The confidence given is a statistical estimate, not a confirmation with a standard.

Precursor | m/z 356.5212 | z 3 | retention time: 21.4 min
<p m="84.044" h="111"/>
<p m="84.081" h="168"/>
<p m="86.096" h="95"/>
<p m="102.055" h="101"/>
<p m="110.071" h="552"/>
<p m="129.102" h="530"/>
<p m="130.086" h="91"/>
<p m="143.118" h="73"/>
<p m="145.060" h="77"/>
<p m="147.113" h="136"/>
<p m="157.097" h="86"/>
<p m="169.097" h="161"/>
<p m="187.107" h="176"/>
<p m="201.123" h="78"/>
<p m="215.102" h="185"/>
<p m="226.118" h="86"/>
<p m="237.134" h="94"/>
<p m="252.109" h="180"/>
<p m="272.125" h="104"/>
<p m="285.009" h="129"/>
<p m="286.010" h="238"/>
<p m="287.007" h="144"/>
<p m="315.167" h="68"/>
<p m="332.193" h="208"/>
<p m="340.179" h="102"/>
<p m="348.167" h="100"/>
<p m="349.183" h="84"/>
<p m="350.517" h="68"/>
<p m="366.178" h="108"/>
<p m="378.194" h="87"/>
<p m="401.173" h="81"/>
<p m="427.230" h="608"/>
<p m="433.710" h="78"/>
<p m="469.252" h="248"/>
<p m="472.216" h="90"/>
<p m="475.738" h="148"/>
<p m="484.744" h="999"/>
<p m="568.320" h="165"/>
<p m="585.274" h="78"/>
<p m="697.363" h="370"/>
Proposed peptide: VDGVEVHNAK
Confidence: very strong
Theoretical neutral mass: 1066.5407 Da; Explained intensity: 81%; Stretches of unproven order: N8-A9
Fragment ions: y1 = 147.113 | y3 = 332.193 | y4 = 469.252 | y5 = 568.320 | y6 = 697.363 | y6²⁺ = 349.183 | y8²⁺ = 427.230 | y9²⁺ = 484.744 | b2 = 215.102 | b3 = 272.125 | y1-H2O = 129.102 | y1-NH3 = 130.086 | y2-NH3 = 201.123 | y3-NH3 = 315.167 | y6-H2O²⁺ = 340.179 | y9-H2O²⁺ = 475.738 | a2 = 187.107 | prec-H2O³⁺ = 350.517 | int. GV = 157.097 | int. VH = 237.134 | int. HN = 252.109 | int. EVH-H2O = 348.167 | int. EVH = 366.178 | imm(E-H2O) = 84.044 | imm(K-NH3) = 84.081 | imm(E) = 102.055 | imm(H) = 110.071

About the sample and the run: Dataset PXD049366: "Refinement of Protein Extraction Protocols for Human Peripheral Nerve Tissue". The sample derives from Homo sapiens. Protein digestion was performed with trypsin. Acquired on Orbitrap Eclipse with HCD.